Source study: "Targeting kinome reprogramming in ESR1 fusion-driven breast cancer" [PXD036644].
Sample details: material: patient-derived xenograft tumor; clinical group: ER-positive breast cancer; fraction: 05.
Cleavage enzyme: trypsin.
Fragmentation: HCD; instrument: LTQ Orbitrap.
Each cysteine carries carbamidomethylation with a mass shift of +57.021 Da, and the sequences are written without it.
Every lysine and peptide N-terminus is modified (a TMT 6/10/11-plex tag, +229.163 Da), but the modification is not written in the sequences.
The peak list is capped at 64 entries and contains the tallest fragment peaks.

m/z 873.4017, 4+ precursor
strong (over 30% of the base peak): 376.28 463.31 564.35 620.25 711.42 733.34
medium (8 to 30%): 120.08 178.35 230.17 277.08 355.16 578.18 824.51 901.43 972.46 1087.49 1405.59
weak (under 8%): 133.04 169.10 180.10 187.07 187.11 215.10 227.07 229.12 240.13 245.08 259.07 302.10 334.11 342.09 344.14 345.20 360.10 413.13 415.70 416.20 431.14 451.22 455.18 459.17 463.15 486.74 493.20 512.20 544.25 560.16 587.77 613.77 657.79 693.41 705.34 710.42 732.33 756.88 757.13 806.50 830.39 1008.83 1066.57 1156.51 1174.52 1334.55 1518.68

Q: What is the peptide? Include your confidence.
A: DCDLPAADSCAIM[Oxidation]EGEDVEDDLIFTSK, 99%

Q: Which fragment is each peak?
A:
y1	376.28
y2	463.31
y3	564.35
y4	711.42
y5	824.51
b1	345.20
b3	620.25
b4	733.34
b5	830.39
b6	901.43
b7	972.46
b8	1087.49
b9	1174.52
b10	1334.55
b11	1405.59
b12	1518.68
y4-18	693.41
y5-18	806.50
b9-18	1156.51
a4	705.34
internal PA	169.10
internal AD	187.07
internal DV-28	187.11
internal DV	215.10
internal ED-18	227.07
internal DL	229.12
internal PAA	240.13
internal ED	245.08
internal M[Oxidation]E-18	259.07
internal M[Oxidation]E	277.08
internal GED	302.10
internal M[Oxidation]EG	334.11
internal EDD-18	342.09
internal EDV	344.14
internal PAAD	355.16
internal EDD	360.10
internal EGED	431.14
internal DVED	459.17
internal M[Oxidation]EGE	463.15
imm(F)	120.08
imm(C(cam))	133.04
whole tag	230.17

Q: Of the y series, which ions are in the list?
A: y1, y2, y3, y4 and y5.

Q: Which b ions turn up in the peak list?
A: b1, b3, b4, b5, b6, b7, b8, b9, b10, b11 and b12.

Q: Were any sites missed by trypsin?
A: It has none.

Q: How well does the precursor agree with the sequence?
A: Expected m/z 873.4043; deviation -2.9 ppm.